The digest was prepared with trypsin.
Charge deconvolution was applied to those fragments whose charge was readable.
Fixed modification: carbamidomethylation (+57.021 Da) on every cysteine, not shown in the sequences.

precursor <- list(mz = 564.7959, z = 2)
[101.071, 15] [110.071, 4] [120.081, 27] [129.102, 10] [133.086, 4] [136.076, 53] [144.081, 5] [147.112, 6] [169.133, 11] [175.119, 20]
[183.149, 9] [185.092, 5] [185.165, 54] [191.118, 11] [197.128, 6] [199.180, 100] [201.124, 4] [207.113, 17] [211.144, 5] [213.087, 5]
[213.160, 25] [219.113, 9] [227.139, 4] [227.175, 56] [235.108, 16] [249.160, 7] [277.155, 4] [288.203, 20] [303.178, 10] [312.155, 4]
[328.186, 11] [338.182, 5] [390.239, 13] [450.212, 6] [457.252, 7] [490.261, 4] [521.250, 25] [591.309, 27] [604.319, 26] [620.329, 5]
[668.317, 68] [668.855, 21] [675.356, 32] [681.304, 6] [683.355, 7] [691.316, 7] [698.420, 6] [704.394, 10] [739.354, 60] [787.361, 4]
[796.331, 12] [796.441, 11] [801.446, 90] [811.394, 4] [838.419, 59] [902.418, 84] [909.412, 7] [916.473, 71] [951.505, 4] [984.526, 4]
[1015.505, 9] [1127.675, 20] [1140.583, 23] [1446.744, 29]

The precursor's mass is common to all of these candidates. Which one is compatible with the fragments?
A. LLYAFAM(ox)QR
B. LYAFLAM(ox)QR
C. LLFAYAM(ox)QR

Answer: A

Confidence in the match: firm
Explained peaks: [(101.071, "imm Q"), (120.081, "imm F"), (136.076, "imm Y"), (175.119, "y1"), (191.118, "int(AF-28)"), (199.180, "a2"), (207.113, "int(YA-28)"), (219.113, "int(AF)"), (227.175, "b2"), (235.108, "int(YA)"), (249.160, "int(LY-28)"), (277.155, "int(LY)"), (303.178, "y2"), (390.239, "b3"), (450.212, "y3"), (457.252, "y4-64"), (521.250, "y4"), (604.319, "y5-64"), (668.317, "y5"), (675.356, "y6-64"), (739.354, "y6"), (838.419, "y7-64"), (902.418, "y7"), (951.505, "y8-64"), (1015.505, "y8")]